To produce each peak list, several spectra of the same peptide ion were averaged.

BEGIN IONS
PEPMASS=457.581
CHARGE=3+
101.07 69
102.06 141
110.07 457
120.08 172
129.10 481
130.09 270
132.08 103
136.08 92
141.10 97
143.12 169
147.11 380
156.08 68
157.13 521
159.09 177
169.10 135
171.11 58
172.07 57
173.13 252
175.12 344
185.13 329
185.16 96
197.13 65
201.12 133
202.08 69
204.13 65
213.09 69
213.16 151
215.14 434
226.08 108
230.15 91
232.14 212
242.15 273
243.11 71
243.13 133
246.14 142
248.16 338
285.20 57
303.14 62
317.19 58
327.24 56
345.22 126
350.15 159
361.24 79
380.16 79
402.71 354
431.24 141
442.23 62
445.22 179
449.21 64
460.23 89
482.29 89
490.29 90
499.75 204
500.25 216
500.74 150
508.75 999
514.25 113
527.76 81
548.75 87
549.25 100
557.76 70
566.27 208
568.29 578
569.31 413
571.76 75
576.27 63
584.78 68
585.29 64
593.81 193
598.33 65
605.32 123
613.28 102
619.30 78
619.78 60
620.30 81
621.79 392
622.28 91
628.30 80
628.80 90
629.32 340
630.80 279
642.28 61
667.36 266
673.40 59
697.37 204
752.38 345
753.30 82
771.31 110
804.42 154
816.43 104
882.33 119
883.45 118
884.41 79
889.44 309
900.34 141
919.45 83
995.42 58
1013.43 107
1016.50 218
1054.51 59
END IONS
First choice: IAGLPDHVHNAAR
Confidence: confident, 99%
Lower-ranked matches: none in contention
Theoretical neutral mass: 1369.7215 Da; Share of listed intensity explained: 37%; Bond coverage: 11 of 12; Order not shown by the fragments: none
Peak identities: 110.07 Imm-H; 157.13 a2; 175.12 y1; 185.13 b2; 242.15 b3; 317.19 y3; 350.15 PDH internal; 402.71 y7²⁺; 431.24 y4; 449.21 PDHV internal; 460.23 y8²⁺; 499.75 y9-H2O²⁺; 500.25 y9-H2O²⁺+i; 508.75 y9²⁺; 568.29 y5; 585.29 y11-NH3²⁺; 593.81 y11²⁺; 629.32 y12²⁺; 667.36 y6; 804.42 y7; 919.45 y8; 1016.50 y9

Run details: Sample organism: Escherichia coli. Acquired with HCD fragmentation.